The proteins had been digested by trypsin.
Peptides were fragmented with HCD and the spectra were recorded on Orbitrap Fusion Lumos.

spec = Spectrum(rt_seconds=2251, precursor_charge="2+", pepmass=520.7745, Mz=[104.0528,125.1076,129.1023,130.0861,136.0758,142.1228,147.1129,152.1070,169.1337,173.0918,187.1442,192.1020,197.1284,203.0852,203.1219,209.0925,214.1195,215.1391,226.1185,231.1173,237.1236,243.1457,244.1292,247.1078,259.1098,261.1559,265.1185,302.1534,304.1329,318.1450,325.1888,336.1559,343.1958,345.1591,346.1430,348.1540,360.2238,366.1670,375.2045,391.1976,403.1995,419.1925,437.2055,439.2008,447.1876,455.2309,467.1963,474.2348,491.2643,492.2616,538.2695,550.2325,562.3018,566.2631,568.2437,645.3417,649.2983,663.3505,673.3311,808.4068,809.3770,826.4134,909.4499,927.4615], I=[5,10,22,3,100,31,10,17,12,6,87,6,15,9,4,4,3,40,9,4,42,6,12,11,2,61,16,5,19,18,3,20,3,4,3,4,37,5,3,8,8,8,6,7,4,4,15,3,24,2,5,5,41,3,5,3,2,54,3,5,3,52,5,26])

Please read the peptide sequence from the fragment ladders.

A neutral mass of 1039.534 Da follows from the precursor at m/z 520.7745 with charge 2+.

y series from the C-terminal end, starting value H2O + H+ (19.018):
y1 147.1129: +128.0951 = K
y2 261.1559: +114.0430 = N
y ion 562.3018: +301.1459 = an unresolved gap
y ion 663.3505: +101.0487 = T
y ion 826.4134: +163.0629 = Y
y ion 927.4615: +101.0481 = T
Gap between the last y ion and the whole peptide (MH+): 113.08 = L/I

Combined: LTYT{301.1459}NK. These steps give only the mass of each gap. Mass does not tell L from I, so L stands for either.

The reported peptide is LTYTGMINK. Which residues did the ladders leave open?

The gap of 301.1459 is GMI, calculated 301.146.
Whole peptide: calculated 1039.537 Da, measured 1039.534.

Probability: 99%
Ion assignments: 104.05 imm M; 129.10 y1-H2O; 130.09 y1-NH3; 136.08 imm Y; 147.11 y1; 187.14 a2; 197.13 b2-H2O; 215.14 b2; 237.12 int(TY-CO); 243.15 y2-H2O; 244.13 y2-NH3; 247.11 int(TY-H2O); 261.16 y2; 265.12 int(TY); 302.15 int(GMI); 348.15 int(TYT-H2O); 366.17 int(TYT); 403.20 int(TGMI); 455.23 y8-H2O 2+; 562.30 y5; 645.34 y6-H2O; 649.30 b6-H2O; 663.35 y6; 808.41 y7-H2O; 826.41 y7; 909.45 y8-H2O; 927.46 y8